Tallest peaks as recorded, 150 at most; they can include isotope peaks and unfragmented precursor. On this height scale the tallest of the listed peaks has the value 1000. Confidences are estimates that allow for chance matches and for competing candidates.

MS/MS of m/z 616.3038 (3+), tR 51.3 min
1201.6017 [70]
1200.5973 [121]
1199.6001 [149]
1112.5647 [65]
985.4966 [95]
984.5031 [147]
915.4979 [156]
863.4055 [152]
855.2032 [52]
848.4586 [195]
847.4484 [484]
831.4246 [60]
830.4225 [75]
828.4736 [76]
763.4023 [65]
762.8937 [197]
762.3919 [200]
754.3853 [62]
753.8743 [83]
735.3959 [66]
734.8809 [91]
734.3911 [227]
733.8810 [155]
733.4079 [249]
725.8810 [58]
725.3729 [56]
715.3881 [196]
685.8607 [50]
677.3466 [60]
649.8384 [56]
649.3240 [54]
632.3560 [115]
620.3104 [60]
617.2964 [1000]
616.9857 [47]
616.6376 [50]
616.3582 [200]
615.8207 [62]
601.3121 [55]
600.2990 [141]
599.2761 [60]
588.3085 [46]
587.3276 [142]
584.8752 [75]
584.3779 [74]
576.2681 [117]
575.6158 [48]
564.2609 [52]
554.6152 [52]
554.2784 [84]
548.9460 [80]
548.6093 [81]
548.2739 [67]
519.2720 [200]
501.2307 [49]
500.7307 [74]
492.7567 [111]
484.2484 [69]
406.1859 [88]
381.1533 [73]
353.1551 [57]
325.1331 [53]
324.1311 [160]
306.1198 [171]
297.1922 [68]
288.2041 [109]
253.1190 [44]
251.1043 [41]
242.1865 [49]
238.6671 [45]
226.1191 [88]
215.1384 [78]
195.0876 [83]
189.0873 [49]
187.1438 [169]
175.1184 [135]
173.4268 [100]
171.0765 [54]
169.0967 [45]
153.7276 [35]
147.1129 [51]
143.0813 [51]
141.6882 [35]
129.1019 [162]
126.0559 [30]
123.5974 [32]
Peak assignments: 169.0967 [internal-PA]; 175.1184 [y1]; 187.1438 [internal-TI-CO]; 195.0876 [y3-NH3++]; 215.1384 [internal-TI]; 226.1191 [internal-GPA]; 306.1198 [b3-H2O]; 324.1311 [b3]; 325.1331 [b3 isotope]; 353.1551 [a4]; 381.1533 [b4]; 406.1859 [y3]; 484.2484 [y8-NH3++]; 492.7567 [y8++]; 500.7307 [b11++]; 501.2307 [b11++ isotope]; 519.2720 [y4]; 548.2739 [y10-NH3++]; 599.2761 [b13-H2O++]; 600.2990 [y11++]; 632.3560 [y5]; 649.8384 [y12++]; 715.3881 [y6-H2O]; 725.3729 [y14-NH3++]; 725.8810 [y14-NH3++ isotope]; 733.4079 [y6]; 733.8810 [y14++]; 753.8743 [y15-NH3++]; 762.3919 [y15++]; 762.8937 [y15++ isotope]; 763.4023 [y15++ 2nd isotope]; 830.4225 [y7-NH3]; 831.4246 [y7-NH3 isotope]; 847.4484 [y7]; 848.4586 [y7 isotope]; 863.4055 [b10]; 984.5031 [y8]; 1112.5647 [y10]; 1199.6001 [y11]; 1200.5973 [y11 isotope]; 1201.6017 [y11 2nd isotope]
Best match: ADHGPAVSGAHNTIIC(+57.02)AR
Probability: 0.99
Other possibilities: n/a
Modifications: carbamidomethylation on C16; Molecular formula: C76H123N27O25S; Precursor error: -0.5 ppm; Bond coverage: 12 of 17; Protein match: ATP-citrate synthase (ACLY, P53396); Species: Homo sapiens; Cleavage: one end was not made by the enzyme; Order taken from the database: A1-H3, P5-A6, G9-A10, C16-A17

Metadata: In terms of species, the sample is from Homo sapiens. Sample conditions: strain: HEK293T; material: cells; genotype: 3x-FLAG-viperin overexpression; treatment: anti-FLAG pull-down; extract: anti-FLAG immunoprecipitation. The sample was digested using trypsin. The measurements used Orbitrap Fusion as the mass spectrometer and HCD for fragmentation.